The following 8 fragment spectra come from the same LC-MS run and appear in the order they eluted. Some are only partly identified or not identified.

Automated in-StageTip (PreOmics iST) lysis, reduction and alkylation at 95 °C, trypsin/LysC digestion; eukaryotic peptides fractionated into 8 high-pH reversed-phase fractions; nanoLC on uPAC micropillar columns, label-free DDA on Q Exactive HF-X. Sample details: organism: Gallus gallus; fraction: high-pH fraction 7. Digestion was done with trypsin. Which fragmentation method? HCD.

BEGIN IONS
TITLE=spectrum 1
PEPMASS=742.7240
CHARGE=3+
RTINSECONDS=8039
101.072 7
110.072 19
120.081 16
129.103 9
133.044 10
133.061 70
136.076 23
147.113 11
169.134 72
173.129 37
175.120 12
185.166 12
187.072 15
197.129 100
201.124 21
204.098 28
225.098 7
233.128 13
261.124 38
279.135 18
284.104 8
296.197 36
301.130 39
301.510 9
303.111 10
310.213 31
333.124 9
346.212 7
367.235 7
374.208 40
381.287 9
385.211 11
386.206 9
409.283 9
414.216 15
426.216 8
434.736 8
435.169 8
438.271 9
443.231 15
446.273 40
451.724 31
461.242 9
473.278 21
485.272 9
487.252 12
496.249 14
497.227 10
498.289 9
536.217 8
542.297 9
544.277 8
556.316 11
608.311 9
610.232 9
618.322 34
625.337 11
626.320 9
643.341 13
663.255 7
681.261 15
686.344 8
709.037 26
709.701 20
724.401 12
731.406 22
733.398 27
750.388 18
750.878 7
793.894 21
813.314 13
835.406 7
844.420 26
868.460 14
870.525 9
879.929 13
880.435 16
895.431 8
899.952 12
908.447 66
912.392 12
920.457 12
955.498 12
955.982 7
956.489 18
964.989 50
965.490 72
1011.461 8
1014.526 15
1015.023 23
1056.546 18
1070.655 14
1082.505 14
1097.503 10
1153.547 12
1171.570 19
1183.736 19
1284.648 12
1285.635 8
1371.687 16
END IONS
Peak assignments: imm(Q) = 101.07 | imm(H) = 110.07 | a2 = 169.13 | y1 = 175.12 | b2 = 197.13 | b3 = 296.20 | PVL internal = 310.21 | PVLG internal = 367.24 | a4 = 381.29 | b4 = 409.28 | y8 2+ = 434.74 | PVLGA internal = 438.27 | y4 = 446.27 | y5-NH3 = 544.28 | y6 = 618.32 | y13 2+ = 686.34 | y21 3+ = 709.04 | y7 = 731.41 | y15 2+ = 793.89 | y16-H2O 2+ = 835.41 | y16 2+ = 844.42 | y8 = 868.46 | y17 2+ = 879.93 | y17 2+ isotope = 880.44 | y18 2+ = 908.45 | y9 = 955.50 | y19-H2O 2+ = 955.98 | y19-H2O 2+ isotope = 956.49 | y19 2+ = 964.99 | y19 2+ isotope = 965.49 | y20 2+ = 1014.53 | y20 2+ isotope = 1015.02 | y10 = 1056.55 | y11 = 1171.57 | y12 = 1284.65 | y13 = 1371.69
Call: VPVLGATSQSLDTSHLGDLGTR with an M+2 precursor
Chance of being right: 0.99
Also possible: none found

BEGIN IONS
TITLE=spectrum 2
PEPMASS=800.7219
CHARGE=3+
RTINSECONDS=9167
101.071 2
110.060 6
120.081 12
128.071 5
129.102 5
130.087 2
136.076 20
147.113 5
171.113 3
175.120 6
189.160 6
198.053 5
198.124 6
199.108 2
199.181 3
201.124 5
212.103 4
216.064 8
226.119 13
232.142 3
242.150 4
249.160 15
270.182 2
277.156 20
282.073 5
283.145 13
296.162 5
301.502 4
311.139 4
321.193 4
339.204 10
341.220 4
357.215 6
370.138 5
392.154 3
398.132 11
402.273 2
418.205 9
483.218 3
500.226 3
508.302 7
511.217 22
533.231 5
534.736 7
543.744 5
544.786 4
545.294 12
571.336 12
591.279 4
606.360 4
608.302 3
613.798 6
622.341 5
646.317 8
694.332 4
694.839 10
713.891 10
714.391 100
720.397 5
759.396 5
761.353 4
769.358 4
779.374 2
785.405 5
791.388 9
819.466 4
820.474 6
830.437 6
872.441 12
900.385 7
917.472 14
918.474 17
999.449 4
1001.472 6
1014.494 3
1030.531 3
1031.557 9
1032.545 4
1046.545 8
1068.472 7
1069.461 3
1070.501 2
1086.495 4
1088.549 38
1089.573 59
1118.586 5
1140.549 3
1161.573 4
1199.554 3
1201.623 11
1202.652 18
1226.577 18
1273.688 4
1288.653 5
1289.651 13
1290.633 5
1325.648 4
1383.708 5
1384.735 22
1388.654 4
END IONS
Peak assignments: imm(Y) = 136.08 | a2 = 171.11 | y1 = 175.12 | b2 = 199.11 | y4 = 508.30 | y5 = 622.34 | y6 = 785.41 | y7 = 872.44 | b8 = 900.39 | b9 = 999.45 | y8 = 1001.47 | b10-H2O = 1068.47 | b10-NH3 = 1069.46 | y9-H2O = 1070.50 | b10 = 1086.50 | b11 = 1199.55 | y12-H2O = 1383.71
Call: TPEQ(+0.98)C(+57.02)PSVVSLLSESYNPHVR
Chance of being right: 0.85
Also possible: none found

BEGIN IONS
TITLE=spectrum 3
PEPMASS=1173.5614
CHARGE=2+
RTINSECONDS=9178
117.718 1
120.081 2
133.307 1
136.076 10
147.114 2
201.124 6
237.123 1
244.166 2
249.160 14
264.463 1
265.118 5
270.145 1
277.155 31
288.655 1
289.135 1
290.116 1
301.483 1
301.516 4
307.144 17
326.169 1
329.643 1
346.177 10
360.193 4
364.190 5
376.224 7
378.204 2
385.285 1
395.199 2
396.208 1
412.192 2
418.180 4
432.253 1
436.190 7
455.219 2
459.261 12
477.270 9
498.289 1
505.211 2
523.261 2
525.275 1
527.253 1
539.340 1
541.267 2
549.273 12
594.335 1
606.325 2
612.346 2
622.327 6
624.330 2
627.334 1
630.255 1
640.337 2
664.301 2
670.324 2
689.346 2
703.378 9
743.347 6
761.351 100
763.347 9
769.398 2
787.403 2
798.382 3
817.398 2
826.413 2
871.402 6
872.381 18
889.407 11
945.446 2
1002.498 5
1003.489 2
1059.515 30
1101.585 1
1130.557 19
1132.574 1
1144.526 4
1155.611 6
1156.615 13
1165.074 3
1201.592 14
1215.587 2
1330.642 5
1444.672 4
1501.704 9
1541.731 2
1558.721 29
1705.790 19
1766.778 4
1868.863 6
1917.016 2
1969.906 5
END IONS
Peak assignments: imm(F) = 120.08 | imm(Y) = 136.08 | y1 = 147.11 | VT internal = 201.12 | TY-CO internal = 237.12 | a2 = 249.16 | TY internal = 265.12 | b2 = 277.16 | y2-H2O = 289.14 | y2-NH3 = 290.12 | y2 = 307.14 | PDL internal = 326.17 | YVT-H2O internal = 346.18 | YVT internal = 364.19 | b3 = 376.22 | y3-H2O = 418.18 | y3 = 436.19 | b4-H2O = 459.26 | b4 = 477.27 | YVTY internal = 527.25 | y4 = 549.27 | b5-H2O = 622.33 | b5 = 640.34 | y5 = 664.30 | y6-H2O = 743.35 | y6 = 761.35 | b6-H2O = 769.40 | b6 = 787.40 | b7-H2O = 826.41 | y7-H2O = 871.40 | y7-NH3 = 872.38 | y7 = 889.41 | y8 = 1002.50 | y9 = 1059.52 | y10 = 1130.56 | b10 = 1144.53 | y11 = 1201.59 | b11 = 1215.59 | y12 = 1330.64 | y13 = 1444.67 | y14 = 1501.70 | y15 = 1558.72 | y16 = 1705.79 | y17 = 1868.86 | y18 = 1969.91
Call: LYVTYFGGNEAAGLQPDLEC(+57.02)K with an M+1 precursor
Chance of being right: 0.99
Also possible: none found

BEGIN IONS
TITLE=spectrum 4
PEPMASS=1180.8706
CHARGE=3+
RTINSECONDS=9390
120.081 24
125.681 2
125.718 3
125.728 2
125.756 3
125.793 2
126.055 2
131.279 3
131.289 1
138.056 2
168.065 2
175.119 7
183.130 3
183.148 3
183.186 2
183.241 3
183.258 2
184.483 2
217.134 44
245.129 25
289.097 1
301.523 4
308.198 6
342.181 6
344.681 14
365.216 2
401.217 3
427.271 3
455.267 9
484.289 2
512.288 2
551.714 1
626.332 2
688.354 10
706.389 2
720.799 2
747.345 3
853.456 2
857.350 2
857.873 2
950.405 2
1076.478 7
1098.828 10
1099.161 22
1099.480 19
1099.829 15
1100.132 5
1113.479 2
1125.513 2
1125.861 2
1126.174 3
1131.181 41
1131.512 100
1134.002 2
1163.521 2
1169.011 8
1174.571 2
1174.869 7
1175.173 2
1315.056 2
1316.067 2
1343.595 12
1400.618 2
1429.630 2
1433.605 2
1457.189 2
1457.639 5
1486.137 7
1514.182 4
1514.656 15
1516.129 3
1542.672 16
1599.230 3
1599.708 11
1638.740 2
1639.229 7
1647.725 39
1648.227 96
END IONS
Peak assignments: imm(F) = 120.08 | y1 = 175.12 | a2 = 217.13 | b2 = 245.13 | PPL internal = 308.20 | b3 = 342.18 | y5 2+ = 344.68 | PPLG internal = 365.22 | y3 = 401.22 | a4 = 427.27 | b4 = 455.27 | a5 = 484.29 | b5 = 512.29 | b7 = 626.33 | y5 = 688.35 | y13 2+ = 720.80 | b10 = 853.46 | y16 2+ = 857.35 | y21 2+ = 1076.48 | y34 3+ = 1098.83 | y34 3+ isotope = 1099.16 | y35 3+ = 1131.18 | y35 3+ isotope = 1131.51 | y23 2+ = 1169.01 | y25 2+ = 1315.06 | y26 2+ = 1343.60 | y31 2+ = 1514.18 | y32 2+ = 1542.67 | y33 2+ = 1599.23 | y34-H2O 2+ = 1638.74 | y34-NH3 2+ = 1639.23 | y34 2+ = 1647.73 | y34 2+ isotope = 1648.23
Call: FPPLGGGGGIGYEANPGVGQAAMSGSMMGSDMRPER with an M+2 precursor
Chance of being right: 0.60
Also possible: FPPLGGGGGIGYEAN(+0.98)PGVGQAAMSGSMMGSDMRPER with an M+1 precursor - 0.30
The extra dalton could be deamidation or an isotope peak.

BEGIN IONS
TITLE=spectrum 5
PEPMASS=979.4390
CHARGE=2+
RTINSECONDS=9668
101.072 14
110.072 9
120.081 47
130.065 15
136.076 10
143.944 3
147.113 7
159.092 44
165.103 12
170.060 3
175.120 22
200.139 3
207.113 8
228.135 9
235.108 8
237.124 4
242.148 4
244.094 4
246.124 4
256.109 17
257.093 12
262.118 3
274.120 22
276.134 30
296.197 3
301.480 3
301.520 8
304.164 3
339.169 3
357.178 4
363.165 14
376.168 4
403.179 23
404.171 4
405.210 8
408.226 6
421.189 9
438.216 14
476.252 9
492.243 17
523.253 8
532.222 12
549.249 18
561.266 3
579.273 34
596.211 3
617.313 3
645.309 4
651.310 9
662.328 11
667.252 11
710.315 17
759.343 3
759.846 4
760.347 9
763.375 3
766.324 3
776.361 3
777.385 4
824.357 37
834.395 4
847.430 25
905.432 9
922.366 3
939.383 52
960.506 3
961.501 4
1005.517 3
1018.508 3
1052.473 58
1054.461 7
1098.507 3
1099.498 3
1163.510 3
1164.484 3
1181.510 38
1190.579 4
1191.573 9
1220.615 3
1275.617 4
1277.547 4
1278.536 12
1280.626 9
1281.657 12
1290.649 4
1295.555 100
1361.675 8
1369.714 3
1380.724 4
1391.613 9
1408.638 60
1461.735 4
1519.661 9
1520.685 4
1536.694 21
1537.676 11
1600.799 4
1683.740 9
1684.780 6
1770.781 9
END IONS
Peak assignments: imm(Q) = 101.07 | imm(F) = 120.08 | imm(W) = 159.09 | y1 = 175.12 | LN-CO internal = 200.14 | SF-CO internal = 207.11 | LN internal = 228.14 | SF internal = 235.11 | QL internal = 242.15 | NE internal = 244.09 | a2 = 246.12 | b2-H2O = 256.11 | b2 = 274.12 | FQ internal = 276.13 | y2 = 304.16 | LNE-H2O internal = 339.17 | LNE internal = 357.18 | SFQ internal = 363.17 | b3-H2O = 403.18 | y3 = 405.21 | b3 = 421.19 | SFQL internal = 476.25 | y4 = 492.24 | b4-NH3 = 532.22 | b4 = 549.25 | y5-H2O = 561.27 | y5 = 579.27 | b5-NH3 = 645.31 | b5 = 662.33 | y6 = 710.32 | b6-NH3 = 759.34 | y13-H2O 2+ = 759.85 | y13-NH3 2+ = 760.35 | b6 = 776.36 | y7 = 824.36 | b7 = 905.43 | y8-NH3 = 922.37 | y8 = 939.38 | b8 = 1018.51 | y9 = 1052.47 | y10-H2O = 1163.51 | y10-NH3 = 1164.48 | y10 = 1181.51 | y11-H2O = 1277.55 | y11-NH3 = 1278.54 | y11 = 1295.56 | y12-NH3 = 1391.61 | y12 = 1408.64 | y13-NH3 = 1519.66 | y13 = 1536.69 | y14 = 1683.74 | y15 = 1770.78
Call: WSFQLNELDNMSSTER with an M+1 precursor
Chance of being right: 0.99
Also possible: none found

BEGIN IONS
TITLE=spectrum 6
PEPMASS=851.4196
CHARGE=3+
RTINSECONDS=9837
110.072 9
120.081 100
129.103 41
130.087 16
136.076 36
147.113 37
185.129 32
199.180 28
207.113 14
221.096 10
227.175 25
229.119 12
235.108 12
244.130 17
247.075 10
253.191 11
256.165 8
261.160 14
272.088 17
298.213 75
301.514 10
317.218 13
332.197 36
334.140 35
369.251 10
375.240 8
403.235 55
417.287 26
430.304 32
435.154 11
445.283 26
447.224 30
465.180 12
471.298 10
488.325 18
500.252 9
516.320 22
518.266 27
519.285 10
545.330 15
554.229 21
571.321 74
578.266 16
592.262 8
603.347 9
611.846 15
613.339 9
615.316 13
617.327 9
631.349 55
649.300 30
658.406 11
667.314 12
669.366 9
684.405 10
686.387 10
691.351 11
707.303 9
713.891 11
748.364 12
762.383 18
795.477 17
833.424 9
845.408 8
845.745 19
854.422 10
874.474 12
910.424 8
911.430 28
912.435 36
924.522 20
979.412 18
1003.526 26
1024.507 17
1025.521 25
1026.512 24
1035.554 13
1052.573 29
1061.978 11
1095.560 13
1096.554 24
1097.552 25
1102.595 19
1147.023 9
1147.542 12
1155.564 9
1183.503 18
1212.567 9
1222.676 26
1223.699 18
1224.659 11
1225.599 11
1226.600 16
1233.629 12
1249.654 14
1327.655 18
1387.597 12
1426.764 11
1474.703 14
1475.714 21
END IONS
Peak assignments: imm(H) = 110.07 | imm(F) = 120.08 | y1-H2O = 129.10 | y1-NH3 = 130.09 | y1 = 147.11 | b2 = 244.13 | y3 = 317.22 | y4 = 430.30 | y5 = 545.33 | b5 = 592.26 | y11 2+ = 611.85 | y6 = 658.41 | b6 = 707.30 | y13 2+ = 713.89 | y7 = 795.48 | precursor-H2O 3+ = 845.41 | precursor-NH3 3+ = 845.75 | y8 = 924.52 | b9 = 979.41 | y19 2+ = 1024.51 | y9-NH3 = 1035.55 | y9 = 1052.57 | b19 2+ = 1061.98 | b21 2+ = 1147.02 | b11 = 1183.50 | y22 2+ = 1212.57 | y11 = 1222.68 | b13 = 1387.60 | y13 = 1426.76
Call: KN(+0.98)NFSDTGNFGFGIQEHIDLGIK
Chance of being right: 0.70
Also possible: KNN(+0.98)FSDTGNFGFGIQEHIDLGIK - 0.30
Same sequence; the site is what is uncertain.

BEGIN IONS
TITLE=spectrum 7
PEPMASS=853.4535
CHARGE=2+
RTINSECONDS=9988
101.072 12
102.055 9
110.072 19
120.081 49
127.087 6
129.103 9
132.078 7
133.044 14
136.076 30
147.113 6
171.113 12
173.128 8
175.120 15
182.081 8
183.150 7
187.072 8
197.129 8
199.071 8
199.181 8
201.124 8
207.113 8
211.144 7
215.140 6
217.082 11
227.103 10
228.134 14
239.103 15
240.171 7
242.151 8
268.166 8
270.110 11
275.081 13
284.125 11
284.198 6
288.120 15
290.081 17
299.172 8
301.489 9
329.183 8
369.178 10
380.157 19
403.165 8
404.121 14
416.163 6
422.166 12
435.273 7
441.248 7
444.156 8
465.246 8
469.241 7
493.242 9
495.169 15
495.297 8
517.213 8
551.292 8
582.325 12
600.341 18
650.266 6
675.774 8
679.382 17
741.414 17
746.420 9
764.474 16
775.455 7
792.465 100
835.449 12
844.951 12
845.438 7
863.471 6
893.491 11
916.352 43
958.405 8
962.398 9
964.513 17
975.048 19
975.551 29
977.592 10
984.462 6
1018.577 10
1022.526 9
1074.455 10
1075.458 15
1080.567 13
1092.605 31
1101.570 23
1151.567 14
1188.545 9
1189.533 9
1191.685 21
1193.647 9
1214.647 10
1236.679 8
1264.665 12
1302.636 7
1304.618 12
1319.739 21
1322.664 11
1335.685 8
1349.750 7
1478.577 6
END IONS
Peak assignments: imm(Q) = 101.07 | imm(E) = 102.06 | imm(F) = 120.08 | y1 = 175.12 | b3 = 242.15 | b5 = 441.25 | y6-H2O = 600.34 | y8 = 746.42 | y9 = 893.49 | y10 = 1022.53 | y11 = 1151.57 | y12 = 1264.67 | y13 = 1335.69
Call: AAVQALEEFGAGLSSVR with an M+1 precursor
Chance of being right: 0.90
Also possible: none found

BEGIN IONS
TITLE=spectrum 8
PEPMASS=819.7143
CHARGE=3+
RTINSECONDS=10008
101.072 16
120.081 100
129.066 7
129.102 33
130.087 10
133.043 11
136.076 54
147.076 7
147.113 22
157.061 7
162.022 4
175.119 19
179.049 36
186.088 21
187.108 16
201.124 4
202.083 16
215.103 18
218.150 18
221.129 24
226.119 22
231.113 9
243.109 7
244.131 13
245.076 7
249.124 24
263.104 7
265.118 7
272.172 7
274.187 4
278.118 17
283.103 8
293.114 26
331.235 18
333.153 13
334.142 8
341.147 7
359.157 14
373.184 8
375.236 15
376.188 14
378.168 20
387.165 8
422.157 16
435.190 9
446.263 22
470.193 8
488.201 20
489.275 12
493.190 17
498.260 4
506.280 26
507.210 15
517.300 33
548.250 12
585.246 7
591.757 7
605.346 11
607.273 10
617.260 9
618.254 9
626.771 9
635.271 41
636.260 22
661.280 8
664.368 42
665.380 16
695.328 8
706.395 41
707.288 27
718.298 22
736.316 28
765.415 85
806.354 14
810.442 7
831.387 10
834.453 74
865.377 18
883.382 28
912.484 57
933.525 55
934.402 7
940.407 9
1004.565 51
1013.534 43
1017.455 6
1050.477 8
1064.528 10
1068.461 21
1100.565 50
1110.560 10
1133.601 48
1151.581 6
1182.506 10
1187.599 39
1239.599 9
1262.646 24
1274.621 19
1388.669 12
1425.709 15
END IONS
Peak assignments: imm(Q) = 101.07 | imm(F) = 120.08 | y1-H2O = 129.10 | y1-NH3 = 130.09 | y1 = 147.11 | GQ internal = 186.09 | y2-NH3 = 201.12 | NS internal = 202.08 | y2 = 218.15 | FT-CO internal = 221.13 | b2-H2O = 226.12 | FT-H2O internal = 231.11 | QN internal = 243.11 | b2 = 244.13 | DE internal = 245.08 | FT internal = 249.12 | y3 = 331.24 | FAD internal = 334.14 | b3-H2O = 341.15 | b3 = 359.16 | EFT internal = 378.17 | GQNS internal = 387.17 | TFAD internal = 435.19 | y4 = 446.26 | b4-H2O = 470.19 | b4 = 488.20 | y9-H2O 2+ = 498.26 | y5 = 517.30 | b10 2+ = 591.76 | a5 = 607.27 | b5-H2O = 617.26 | b5 = 635.27 | y6 = 664.37 | b6-H2O = 718.30 | b6 = 736.32 | y7 = 765.42 | b7-H2O = 865.38 | b7 = 883.38 | y8 = 912.48 | b8 = 940.41 | y9 = 1013.53 | b9 = 1068.46 | y10 = 1100.57 | b10 = 1182.51 | y11 = 1187.60 | y12 = 1274.62 | y13 = 1388.67
Call: DKDEFTFGQNSSSTFTFADLAK with an M+1 precursor
Chance of being right: 0.99
Also possible: none found